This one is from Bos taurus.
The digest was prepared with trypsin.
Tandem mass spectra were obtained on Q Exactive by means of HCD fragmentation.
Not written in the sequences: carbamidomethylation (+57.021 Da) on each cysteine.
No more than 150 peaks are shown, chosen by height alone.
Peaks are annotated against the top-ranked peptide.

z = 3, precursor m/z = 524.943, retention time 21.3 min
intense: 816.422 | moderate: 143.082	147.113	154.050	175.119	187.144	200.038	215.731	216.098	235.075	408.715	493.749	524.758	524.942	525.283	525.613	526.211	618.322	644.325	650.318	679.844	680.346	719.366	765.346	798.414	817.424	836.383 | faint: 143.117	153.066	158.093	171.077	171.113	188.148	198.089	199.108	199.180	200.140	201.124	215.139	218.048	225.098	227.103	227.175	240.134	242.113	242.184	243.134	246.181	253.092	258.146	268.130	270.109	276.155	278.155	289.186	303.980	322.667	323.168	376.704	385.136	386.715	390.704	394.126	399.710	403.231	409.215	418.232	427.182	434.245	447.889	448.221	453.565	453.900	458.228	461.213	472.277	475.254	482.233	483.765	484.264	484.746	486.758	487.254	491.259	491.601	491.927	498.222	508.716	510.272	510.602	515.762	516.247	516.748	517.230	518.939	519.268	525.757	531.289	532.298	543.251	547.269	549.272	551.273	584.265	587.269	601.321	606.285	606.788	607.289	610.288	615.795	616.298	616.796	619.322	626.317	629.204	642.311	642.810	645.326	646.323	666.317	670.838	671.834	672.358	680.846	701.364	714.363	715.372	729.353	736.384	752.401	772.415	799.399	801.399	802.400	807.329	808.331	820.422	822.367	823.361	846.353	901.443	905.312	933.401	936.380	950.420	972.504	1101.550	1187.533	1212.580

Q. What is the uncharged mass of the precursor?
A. Multiplying (m/z − 1.00728) by 3 gives a neutral mass of 1571.807 Da.

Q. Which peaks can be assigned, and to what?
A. 147.113 -> y1, 187.144 -> a2, 188.148 -> a2 13C, 200.140 -> y2-H2O, 201.124 -> y2-NH3, 215.139 -> b2, 289.186 -> y3, 322.667 -> y6 2+, 323.168 -> y6 2+ 13C, 386.715 -> y7 2+, 418.232 -> y4, 453.565 -> y12 3+, 472.277 -> b4, 486.758 -> y9 2+, 491.259 -> y13 3+, 518.939 -> precursor-H2O 3+, 519.268 -> precursor-NH3 3+, 524.942 -> precursor 3+, 547.269 -> y5, 551.273 -> y10 2+, 601.321 -> b5, 606.788 -> y11-H2O 2+, 607.289 -> y11-NH3 2+, 615.795 -> y11 2+, 616.298 -> y11 2+ 13C, 616.796 -> y11 2+ 13C2, 626.317 -> y6-H2O, 644.325 -> y6, 645.326 -> y6 13C, 646.323 -> y6 13C2, 670.838 -> y12-H2O 2+, 672.358 -> b6, 679.844 -> y12 2+, 680.346 -> y12 2+ 13C, 680.846 -> y12 2+ 13C2, 736.384 -> y13 2+, 772.415 -> y7, 801.399 -> b7, 802.400 -> b7 13C, 972.504 -> y9, 1101.550 -> y10, 1212.580 -> y11-H2O

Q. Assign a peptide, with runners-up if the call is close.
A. TLKEEAEKPEEAAK
Probability correct: 99%
Also possible: none